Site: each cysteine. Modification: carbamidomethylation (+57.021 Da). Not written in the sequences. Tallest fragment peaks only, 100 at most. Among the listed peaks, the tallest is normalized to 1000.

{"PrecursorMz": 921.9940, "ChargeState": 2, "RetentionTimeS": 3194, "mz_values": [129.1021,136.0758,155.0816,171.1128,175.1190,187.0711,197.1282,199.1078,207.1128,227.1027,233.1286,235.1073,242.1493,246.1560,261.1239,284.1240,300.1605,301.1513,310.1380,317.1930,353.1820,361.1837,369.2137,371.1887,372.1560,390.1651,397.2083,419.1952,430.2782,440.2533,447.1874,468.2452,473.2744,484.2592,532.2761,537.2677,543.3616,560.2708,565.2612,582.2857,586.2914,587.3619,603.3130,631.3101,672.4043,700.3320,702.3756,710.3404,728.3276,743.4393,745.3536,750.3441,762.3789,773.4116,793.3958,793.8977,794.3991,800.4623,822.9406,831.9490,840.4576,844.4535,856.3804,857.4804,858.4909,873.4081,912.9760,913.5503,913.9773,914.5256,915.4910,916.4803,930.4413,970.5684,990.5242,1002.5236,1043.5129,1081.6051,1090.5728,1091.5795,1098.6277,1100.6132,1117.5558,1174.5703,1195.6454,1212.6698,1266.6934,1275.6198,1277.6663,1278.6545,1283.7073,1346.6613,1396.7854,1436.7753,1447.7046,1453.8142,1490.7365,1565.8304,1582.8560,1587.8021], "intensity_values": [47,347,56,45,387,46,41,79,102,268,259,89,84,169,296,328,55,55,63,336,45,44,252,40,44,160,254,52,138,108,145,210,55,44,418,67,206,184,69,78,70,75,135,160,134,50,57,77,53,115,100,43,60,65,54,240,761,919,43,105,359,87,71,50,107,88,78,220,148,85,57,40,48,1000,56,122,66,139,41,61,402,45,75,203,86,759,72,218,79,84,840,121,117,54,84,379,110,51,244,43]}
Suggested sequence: YPEGLANQGIGAELIAAR
P(correct): 0.90
Elemental formula: C81H131N23O26; Backbone bonds with an ion: 17 of 17; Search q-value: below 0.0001; Protein match: 3-ketoacyl-CoA thiolase (Thiolase I, acetyl-CoA transferase) (fadA, Q0RG14); Residues: 144-161; Protein's organism: Frankia alni; Observed mass: 1841.973 Da; Stretches of unproven order: none
Annotated peaks: 136.0758 (immonium Y); 171.1128 (internal GL); 175.1190 (y1); 187.0711 (internal EG); 199.1078 (internal PE-CO); 227.1027 (internal PE); 233.1286 (a2); 242.1493 (internal GLA); 246.1560 (y2); 261.1239 (b2); 284.1240 (internal PEG); 317.1930 (y3); 372.1560 (b3-H2O); 390.1651 (b3); 397.2083 (internal PEGL); 419.1952 (a4); 430.2782 (y4); 447.1874 (b4); 468.2452 (internal PEGLA); 532.2761 (a5); 543.3616 (y5); 560.2708 (b5); 582.2857 (internal PEGLAN); 603.3130 (a6); 631.3101 (b6); 672.4043 (y6); 728.3276 (b7-NH3); 743.4393 (y7); 745.3536 (b7); 800.4623 (y8); 831.9490 (y17-NH3^2); 840.4576 (y17^2); 856.3804 (b8-NH3); 873.4081 (b8); 912.9760 (p-H2O^2); 913.5503 (y9); 970.5684 (y10); 1043.5129 (b10); 1081.6051 (y11-NH3); 1098.6277 (y11); 1195.6454 (y12-NH3); 1212.6698 (y12); 1283.7073 (y13); 1396.7854 (y14); 1436.7753 (y15-NH3); 1453.8142 (y15); 1565.8304 (y16-NH3); 1582.8560 (y16)
Probably co-isolated: SFYTATGDSAAADLLADR, charge 2, m/z 922.94; its peaks: 235.1073 (b2); 361.1837 (y3); 702.3756 (y6); 773.4116 (y7); 844.4535 (y8); 915.4910 (y9); 1002.5236 (y10); 1117.5558 (y11); 1174.5703 (y12); 1275.6198 (y13); 1346.6613 (y14); 1447.7046 (y15)

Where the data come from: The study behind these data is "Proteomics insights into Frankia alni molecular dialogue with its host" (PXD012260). Taxonomy: Frankia alni ACN14a. Sample conditions: strain: ACN14a. Protease used: trypsin. Measured on Q Exactive.